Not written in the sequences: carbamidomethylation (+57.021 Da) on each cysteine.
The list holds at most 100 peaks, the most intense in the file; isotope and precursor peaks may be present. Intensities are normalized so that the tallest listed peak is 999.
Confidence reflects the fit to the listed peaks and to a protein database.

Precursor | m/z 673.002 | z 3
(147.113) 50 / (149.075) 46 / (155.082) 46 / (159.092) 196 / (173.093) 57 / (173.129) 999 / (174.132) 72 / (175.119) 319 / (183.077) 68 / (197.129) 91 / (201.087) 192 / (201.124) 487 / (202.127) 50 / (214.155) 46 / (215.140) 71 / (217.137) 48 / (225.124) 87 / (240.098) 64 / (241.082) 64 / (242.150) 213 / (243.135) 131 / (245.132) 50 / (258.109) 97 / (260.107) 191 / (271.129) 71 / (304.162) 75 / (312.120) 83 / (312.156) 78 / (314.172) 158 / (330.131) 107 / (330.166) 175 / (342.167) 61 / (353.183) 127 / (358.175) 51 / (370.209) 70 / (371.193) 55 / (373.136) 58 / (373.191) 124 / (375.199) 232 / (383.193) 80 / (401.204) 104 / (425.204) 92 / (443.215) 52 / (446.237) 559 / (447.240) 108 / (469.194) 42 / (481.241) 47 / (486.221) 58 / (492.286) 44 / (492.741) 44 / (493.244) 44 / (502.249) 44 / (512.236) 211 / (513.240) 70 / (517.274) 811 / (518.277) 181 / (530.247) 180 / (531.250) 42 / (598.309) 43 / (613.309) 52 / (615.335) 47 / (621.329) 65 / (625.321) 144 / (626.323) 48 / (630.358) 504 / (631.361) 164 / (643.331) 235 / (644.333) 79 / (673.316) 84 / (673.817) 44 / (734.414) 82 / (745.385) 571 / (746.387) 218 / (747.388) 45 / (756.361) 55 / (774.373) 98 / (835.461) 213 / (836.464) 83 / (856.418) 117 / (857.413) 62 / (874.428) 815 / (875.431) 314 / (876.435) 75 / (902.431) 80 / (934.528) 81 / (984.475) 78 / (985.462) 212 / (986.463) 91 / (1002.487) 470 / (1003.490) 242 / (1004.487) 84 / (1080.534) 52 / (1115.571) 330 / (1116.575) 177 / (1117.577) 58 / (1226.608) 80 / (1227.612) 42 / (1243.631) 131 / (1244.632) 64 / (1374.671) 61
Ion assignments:
175.12 y1
304.16 y2
375.20 y3
446.24 y4
517.27 y5
630.36 y6
745.39 y7
874.43 y8
1002.49 y9
1115.57 y10
1243.63 y11
1374.67 y12
201.12 b2
330.17 b3
401.20 b4
530.25 b5
643.33 b6
774.37 b7
902.43 b8
358.18 y3-NH3
856.42 y8-H2O
984.48 y9-H2O
985.46 y9-NH3
492.74 y9-H2O++
1226.61 y11-NH3
613.31 y11-H2O++
312.16 b3-H2O
383.19 b4-H2O
512.24 b5-H2O
625.32 b6-H2O
756.36 b7-H2O
173.13 a2
502.25 a5
615.34 a6
173.09 int(EA-CO)
183.08 int(EA-H2O)
201.09 int(EA)
214.16 int(QL-CO)
215.14 int(LE-CO)
217.14 int(LM-CO)
225.12 int(LE-H2O)
240.10 int(QE-H2O)
242.15 int(QL)
243.14 int(LE)
245.13 int(LM)
258.11 int(QE)
260.11 int(MQ)
312.12 int(EAE-H2O)
314.17 int(LEA)
330.13 int(EAE)
353.18 int(LQE-H2O)
370.21 int(QLQ)
371.19 int(LQE)
373.14 int(QED)
373.19 int(LMQ)
443.22 int(LEAE)
486.22 int(LQED)
174.13 a2 isotope
202.13 b2 isotope
447.24 y4 isotope
493.24 y9-H2O++ isotope
513.24 b5-H2O isotope
518.28 y5 isotope
531.25 b5 isotope
626.32 b6-H2O isotope
631.36 y6 isotope
644.33 b6 isotope
746.39 y7 isotope
747.39 y7 2nd isotope
875.43 y8 isotope
876.44 y8 2nd isotope
986.46 y9-NH3 isotope
1003.49 y9 isotope
1004.49 y9 2nd isotope
1116.58 y10 isotope
1117.58 y10 2nd isotope
1227.61 y11-NH3 isotope
1244.63 y11 isotope
Peptide: SLEAELMQLQEDLAAAER, probability 99%
Elemental formula: C84H141N23O32S
Theoretical neutral mass: 2015.9834 Da
Matched intensity: 89%
Bond coverage: 16 of 17
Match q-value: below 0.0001
From protein: Myosin heavy chain 11 (myh11a, A0A8C4HLP8)
Neutral mass: 2015.984 Da
Residues whose order the peaks leave open: S1-L2

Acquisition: Material from Dicentrarchus labrax was analysed. Recorded for this sample: material: liver; time: 85 days of feeding. Peptides were generated by digestion with trypsin. Instrument = Q Exactive.